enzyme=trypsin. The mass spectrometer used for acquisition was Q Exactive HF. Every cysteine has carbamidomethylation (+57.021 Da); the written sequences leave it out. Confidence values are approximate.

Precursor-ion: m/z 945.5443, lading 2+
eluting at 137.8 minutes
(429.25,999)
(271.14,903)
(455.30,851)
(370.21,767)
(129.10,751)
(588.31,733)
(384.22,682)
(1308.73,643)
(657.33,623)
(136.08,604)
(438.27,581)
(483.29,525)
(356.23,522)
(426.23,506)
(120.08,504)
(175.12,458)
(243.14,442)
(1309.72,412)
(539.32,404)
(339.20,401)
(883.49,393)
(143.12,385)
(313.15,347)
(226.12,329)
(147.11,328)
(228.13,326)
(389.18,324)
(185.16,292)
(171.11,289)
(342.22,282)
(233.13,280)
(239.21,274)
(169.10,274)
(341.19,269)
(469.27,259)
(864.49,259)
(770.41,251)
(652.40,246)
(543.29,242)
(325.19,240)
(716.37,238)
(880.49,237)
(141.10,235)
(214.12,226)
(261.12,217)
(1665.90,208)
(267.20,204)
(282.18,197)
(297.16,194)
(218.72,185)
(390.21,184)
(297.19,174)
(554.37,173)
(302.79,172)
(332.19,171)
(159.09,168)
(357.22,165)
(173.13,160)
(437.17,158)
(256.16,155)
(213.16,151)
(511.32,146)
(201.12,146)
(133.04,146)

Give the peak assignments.
147.11 = y1 +K | 332.19 = y4 +GAG | 429.25 = y5 +P | 543.29 = y6 +N | 657.33 = y8 +GG | 770.41 = y9 +I | 883.49 = y10 +L | 1308.73 = y15 | 213.16 = b2 +VL | 384.22 = b5 +GGG | 483.29 = b6 +V | 129.10 = y1-H2O | 185.16 = a2 | 356.23 = a5 | 455.30 = a6 | 214.12 = int(GGV) | 226.12 = int(PGA) | 228.13 = int(LGG) | 256.16 = int(GVV) | 271.14 = int(GGGV) | 313.15 = int(PGSA) | 426.23 = int(PGSAI) | 539.32 = int(PGSAIL)

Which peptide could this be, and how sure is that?
VLGGGVVPGSAILIGGNPGAGK [near certain, 99%]